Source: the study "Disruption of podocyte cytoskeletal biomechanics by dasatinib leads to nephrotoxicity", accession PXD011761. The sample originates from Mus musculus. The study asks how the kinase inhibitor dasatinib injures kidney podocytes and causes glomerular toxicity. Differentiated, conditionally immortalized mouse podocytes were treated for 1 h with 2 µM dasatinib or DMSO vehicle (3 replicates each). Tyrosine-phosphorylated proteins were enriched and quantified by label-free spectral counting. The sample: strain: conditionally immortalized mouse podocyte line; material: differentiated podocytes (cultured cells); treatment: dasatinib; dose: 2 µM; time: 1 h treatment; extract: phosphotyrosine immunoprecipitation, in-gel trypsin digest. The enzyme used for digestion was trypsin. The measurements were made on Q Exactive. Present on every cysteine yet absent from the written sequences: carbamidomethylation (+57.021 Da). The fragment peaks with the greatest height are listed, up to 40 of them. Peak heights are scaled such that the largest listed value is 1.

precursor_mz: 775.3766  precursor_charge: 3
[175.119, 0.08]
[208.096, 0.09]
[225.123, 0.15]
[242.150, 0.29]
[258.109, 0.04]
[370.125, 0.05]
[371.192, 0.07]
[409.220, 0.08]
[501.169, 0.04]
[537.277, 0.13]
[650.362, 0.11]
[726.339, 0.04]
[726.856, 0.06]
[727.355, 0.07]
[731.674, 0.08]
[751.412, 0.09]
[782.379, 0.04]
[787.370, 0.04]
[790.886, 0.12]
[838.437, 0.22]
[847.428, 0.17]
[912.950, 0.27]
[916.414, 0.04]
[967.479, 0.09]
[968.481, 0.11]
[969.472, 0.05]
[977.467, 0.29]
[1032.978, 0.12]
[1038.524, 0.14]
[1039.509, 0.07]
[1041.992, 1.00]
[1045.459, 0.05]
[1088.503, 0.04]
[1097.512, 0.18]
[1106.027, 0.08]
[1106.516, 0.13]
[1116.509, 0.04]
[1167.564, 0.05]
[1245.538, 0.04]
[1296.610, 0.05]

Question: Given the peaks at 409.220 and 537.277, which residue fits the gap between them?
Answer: Observed difference: 128.057. Matching residue: glutamine (Q). Residue mass: 128.059.

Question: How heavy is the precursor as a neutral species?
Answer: Taking the proton mass 1.00728 off the m/z and then multiplying by 3 gives 2323.108 Da.

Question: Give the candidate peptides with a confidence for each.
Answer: LQEEMLQREEAESTLQSFR
Confidence: 0.99

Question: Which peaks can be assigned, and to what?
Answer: y17++ at 1041.992; y16++ at 977.467; b2+ at 242.150; y15++ at 912.950; y7+ at 838.437; y18-NH3++ at 1097.512; y14++ at 847.428; b2-NH3+ at 225.123; y9+ at 1038.524; y4+ at 537.277; y17-H2O++ at 1032.978; y13++ at 790.886; y8+ iso1 at 968.481; y5+ at 650.362; y8+ at 967.479; y6+ at 751.412; y18++ at 1106.027; y1+ at 175.119; y3+ at 409.220; y12++ iso1 at 727.355; b3+ at 371.192; y12++ at 726.856; y10+ at 1167.564; y11+ at 1296.610; b13++ at 787.370; internal QE at 258.109; y13-NH3++ at 782.379

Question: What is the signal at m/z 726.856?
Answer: m/z 726.856 = y12++; the last 12 residues (REEAESTLQSFR), charge 2+.

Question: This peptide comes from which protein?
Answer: Vimentin (Vim, P20152), residues 189 to 207.

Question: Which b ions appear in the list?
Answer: b2, b3 and b13.

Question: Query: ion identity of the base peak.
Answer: m/z 1041.992 is assigned as y17++, that is, the last 17 residues (EEMLQREEAESTLQSFR), charge 2+.